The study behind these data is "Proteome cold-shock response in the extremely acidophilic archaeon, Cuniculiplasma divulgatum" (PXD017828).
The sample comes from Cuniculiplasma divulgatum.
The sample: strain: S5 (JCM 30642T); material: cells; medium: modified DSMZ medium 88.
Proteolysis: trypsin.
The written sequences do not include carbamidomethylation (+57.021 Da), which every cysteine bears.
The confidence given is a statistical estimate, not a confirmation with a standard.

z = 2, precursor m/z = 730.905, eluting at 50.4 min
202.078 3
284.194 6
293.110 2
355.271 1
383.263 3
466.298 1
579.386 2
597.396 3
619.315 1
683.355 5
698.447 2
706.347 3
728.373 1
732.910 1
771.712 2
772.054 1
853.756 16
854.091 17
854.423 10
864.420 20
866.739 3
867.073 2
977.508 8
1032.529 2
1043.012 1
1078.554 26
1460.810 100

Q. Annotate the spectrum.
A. 619.315 -> y6, 706.347 -> y7 +S, 864.420 -> y9 +TG, 977.508 -> y10 +L, 1078.554 -> y11 +T, 284.194 -> b3 +VAL, 383.263 -> b4 +V, 597.396 -> b6 +TL, 698.447 -> b7 +T, 466.298 -> b5-H2O, 579.386 -> b6-H2O, 355.271 -> a4, 1460.810 -> p

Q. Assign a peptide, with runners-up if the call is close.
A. VALVTLTGSTGTGQR
Confidence in the match: 0.99